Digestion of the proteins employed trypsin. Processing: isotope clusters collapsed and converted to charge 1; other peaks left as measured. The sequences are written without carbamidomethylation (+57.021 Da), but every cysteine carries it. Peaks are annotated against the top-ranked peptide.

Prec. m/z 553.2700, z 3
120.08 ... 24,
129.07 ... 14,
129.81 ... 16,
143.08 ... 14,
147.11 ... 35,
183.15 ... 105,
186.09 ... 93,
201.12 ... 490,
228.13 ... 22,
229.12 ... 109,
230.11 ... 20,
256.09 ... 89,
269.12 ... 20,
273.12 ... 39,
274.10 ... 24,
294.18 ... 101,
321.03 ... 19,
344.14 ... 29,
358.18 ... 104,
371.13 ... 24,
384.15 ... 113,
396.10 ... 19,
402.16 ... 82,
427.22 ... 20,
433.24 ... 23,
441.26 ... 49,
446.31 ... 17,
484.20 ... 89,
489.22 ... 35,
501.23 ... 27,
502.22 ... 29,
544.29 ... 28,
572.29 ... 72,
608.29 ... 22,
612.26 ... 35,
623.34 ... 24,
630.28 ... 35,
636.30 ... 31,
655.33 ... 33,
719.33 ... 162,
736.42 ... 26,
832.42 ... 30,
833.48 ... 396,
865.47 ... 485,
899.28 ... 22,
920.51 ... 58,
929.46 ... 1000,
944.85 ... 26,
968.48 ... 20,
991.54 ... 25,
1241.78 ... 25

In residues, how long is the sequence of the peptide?
Number of residues: 14.

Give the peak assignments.
147.11: y1+, 294.18: y2+, 441.26: y3+, 572.29: y4+, 719.33: y5+, 832.42: y6+, 929.46: y7+, 229.12: b2+, 344.14: b3+, 502.22: b5+, 630.28: b6+, 655.33: y5-CH4SO+, 865.47: y7-CH4SO+, 484.20: b5-H2O+, 612.26: b6-H2O+, 201.12: a2+, 228.13: int(QV), 230.11: int(TQ), 358.18: int(PIM(ox)), 402.16: int(DGTQ), 489.22: int(PIM(ox)M), 636.30: int(PIM(ox)MF), 120.08: imm F

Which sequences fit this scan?
DIDGTQVPIM(ox)MFFK
Match confidence: fairly confident
Other possibilities: none